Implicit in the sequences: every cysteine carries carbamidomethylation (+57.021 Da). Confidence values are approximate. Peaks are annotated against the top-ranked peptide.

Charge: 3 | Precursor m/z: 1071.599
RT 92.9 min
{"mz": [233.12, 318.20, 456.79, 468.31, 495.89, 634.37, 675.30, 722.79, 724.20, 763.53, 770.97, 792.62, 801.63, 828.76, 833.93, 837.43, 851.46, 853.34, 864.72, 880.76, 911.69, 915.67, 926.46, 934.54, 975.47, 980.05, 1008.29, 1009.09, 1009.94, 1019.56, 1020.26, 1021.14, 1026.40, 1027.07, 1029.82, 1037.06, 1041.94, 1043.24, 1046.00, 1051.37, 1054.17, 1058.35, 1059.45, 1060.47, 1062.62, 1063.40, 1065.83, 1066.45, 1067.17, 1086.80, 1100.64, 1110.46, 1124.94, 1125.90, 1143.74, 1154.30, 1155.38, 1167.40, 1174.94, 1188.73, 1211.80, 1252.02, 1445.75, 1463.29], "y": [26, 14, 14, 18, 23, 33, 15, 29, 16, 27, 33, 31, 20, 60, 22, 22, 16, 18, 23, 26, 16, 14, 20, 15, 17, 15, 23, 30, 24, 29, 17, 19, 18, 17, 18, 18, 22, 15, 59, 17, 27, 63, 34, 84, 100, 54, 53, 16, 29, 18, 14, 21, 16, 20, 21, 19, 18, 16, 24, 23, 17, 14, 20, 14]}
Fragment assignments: none
Peptide candidates: unknown

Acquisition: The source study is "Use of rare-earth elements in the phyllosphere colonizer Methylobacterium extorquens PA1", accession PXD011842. This sample is of Methylorubrum extorquens PA1 origin. Sample details: strain: PA1; material: bacterial cells; setting: in planta (Arabidopsis thaliana phyllosphere). Protein digestion was performed with trypsin. Setup: Orbitrap Fusion, HCD. MS2 resolution: low (0.5 m/z tolerance).